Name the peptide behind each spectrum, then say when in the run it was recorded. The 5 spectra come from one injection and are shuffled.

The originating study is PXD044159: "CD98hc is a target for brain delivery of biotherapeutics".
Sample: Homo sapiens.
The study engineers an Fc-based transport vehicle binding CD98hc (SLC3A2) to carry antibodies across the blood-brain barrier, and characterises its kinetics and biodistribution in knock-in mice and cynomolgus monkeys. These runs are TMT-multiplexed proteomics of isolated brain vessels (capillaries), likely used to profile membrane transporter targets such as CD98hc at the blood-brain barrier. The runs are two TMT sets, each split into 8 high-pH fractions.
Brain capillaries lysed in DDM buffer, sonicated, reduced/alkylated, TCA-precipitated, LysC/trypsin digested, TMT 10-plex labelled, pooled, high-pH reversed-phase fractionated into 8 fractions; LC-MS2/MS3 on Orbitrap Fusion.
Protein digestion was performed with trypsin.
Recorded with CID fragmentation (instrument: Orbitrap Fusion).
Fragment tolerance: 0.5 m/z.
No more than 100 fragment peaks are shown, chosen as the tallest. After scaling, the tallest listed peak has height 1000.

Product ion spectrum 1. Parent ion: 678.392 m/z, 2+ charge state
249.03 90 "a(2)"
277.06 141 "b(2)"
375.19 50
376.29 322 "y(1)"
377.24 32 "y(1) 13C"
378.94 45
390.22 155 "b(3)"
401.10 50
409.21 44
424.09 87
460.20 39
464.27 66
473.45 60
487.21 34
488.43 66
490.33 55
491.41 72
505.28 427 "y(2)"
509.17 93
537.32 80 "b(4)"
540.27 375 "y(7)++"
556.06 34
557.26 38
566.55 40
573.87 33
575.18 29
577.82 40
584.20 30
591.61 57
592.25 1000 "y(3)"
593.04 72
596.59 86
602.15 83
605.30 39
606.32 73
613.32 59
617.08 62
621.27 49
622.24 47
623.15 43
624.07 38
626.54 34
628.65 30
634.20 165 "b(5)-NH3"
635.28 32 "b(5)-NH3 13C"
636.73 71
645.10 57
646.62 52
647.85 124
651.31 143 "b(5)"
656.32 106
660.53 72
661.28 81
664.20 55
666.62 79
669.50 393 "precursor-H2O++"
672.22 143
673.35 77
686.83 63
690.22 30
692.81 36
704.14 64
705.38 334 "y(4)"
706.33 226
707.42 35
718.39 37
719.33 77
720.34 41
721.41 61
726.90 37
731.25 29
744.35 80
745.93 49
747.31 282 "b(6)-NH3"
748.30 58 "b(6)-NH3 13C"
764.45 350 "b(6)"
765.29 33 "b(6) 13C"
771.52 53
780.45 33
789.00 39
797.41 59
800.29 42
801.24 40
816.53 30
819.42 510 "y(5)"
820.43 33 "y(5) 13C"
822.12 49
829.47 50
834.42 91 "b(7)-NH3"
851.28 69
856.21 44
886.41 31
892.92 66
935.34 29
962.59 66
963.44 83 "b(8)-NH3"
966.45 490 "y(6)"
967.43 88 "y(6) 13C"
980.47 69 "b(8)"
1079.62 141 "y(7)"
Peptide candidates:
* YLLFNLSEK[TMT6plex] | 99%
RT (min): 121.5

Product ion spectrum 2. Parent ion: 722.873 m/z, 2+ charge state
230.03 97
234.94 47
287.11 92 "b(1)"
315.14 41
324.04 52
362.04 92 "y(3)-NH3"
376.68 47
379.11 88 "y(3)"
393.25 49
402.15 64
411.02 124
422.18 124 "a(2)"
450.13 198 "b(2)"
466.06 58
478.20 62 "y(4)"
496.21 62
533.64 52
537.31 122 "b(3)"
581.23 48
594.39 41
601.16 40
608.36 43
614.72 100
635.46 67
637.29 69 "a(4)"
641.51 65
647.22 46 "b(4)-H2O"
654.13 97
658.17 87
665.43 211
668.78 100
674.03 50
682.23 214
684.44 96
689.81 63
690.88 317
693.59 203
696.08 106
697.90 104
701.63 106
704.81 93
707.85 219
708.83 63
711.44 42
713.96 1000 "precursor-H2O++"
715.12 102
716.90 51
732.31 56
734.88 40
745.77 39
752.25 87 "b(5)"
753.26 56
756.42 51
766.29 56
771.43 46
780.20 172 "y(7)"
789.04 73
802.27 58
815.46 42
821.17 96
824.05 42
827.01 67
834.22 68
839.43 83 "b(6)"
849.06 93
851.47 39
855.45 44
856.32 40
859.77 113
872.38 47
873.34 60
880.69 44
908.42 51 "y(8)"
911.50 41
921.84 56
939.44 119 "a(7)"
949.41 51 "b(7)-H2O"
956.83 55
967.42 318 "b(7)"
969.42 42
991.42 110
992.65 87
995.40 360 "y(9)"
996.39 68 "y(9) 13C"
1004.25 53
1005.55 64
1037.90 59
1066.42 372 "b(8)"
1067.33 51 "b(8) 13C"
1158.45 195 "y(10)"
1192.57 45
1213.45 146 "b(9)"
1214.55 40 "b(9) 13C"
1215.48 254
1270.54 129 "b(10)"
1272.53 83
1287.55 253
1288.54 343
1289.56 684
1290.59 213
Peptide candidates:
* [TMT6plex]-GYSQSSQVFGR | 99%
RT (min): 36.1

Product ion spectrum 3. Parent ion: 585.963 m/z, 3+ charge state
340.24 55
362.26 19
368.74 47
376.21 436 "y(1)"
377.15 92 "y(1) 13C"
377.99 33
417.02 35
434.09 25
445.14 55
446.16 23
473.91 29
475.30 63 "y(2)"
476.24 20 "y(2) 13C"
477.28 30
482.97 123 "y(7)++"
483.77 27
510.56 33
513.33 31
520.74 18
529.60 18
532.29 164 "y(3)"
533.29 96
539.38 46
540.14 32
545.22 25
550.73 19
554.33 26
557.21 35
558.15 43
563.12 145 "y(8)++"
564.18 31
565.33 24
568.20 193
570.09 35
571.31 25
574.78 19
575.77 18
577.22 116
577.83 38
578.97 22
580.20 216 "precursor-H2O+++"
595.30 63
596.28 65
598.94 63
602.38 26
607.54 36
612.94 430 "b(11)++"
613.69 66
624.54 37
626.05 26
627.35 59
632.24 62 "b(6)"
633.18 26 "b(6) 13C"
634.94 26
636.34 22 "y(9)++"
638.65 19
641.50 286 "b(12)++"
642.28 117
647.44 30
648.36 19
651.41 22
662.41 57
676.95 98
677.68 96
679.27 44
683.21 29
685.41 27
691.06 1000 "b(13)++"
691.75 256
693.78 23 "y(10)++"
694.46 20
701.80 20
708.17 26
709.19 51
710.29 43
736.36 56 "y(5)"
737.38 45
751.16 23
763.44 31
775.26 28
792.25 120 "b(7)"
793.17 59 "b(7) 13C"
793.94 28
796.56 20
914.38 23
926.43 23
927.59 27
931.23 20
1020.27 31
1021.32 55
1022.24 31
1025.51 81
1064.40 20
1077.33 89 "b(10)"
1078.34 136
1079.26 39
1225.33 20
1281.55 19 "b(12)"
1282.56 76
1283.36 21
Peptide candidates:
* VGVNDFC[Carbamidomethyl]PMGFGVK[TMT6plex] | 99%
RT (min): 123.9

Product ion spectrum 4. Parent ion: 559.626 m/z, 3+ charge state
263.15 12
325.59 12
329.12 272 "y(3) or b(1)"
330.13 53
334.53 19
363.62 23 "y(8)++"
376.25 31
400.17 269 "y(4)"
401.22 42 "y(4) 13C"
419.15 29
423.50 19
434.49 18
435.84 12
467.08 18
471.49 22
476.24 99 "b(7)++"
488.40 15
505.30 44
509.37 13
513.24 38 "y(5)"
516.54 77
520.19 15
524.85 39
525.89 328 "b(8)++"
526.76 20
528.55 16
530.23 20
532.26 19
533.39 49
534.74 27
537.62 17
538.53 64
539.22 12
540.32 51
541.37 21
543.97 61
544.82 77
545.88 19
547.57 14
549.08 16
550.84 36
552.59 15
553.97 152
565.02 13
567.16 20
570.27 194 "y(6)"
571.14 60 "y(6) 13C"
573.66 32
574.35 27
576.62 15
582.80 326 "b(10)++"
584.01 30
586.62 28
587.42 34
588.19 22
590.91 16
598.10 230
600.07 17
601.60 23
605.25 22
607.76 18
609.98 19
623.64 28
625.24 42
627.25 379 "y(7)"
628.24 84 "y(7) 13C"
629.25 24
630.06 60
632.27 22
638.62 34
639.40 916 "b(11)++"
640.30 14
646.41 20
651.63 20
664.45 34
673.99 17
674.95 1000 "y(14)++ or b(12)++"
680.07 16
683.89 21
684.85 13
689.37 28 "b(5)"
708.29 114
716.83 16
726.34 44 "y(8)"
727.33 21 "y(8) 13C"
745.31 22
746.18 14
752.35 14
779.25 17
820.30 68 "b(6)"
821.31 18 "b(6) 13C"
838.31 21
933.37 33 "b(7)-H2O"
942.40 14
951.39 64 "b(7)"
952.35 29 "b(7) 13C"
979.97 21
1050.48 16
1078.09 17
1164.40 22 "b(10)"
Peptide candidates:
* [TMT6plex]-VSSGEMMVGGLAPGR | 99%
RT (min): 85.8

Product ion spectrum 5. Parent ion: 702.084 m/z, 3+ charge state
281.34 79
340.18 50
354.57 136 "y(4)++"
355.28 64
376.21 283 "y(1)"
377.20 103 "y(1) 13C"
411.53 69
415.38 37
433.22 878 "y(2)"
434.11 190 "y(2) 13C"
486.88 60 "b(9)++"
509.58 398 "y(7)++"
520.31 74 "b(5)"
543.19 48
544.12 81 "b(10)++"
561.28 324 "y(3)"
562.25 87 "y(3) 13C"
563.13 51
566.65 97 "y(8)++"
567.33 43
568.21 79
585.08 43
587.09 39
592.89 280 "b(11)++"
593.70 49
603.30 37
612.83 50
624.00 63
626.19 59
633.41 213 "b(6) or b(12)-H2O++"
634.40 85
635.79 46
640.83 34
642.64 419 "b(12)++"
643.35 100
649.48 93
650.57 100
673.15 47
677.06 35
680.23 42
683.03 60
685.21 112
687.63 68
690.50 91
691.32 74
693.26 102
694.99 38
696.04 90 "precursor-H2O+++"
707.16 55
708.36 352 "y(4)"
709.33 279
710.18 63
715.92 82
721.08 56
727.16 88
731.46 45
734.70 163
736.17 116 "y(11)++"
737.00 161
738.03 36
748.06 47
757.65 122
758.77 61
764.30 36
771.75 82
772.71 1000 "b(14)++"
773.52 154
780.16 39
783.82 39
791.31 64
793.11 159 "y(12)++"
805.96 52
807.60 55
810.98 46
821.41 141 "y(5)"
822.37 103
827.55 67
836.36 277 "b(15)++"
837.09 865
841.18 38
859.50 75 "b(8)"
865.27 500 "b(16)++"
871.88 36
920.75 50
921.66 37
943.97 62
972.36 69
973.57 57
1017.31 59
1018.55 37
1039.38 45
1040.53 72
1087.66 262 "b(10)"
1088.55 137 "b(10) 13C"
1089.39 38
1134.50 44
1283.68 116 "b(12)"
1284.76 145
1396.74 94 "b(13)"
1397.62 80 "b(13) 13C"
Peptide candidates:
* HIVAVLPEIDPVLFQGK[TMT6plex] | 99%
RT (min): 164.0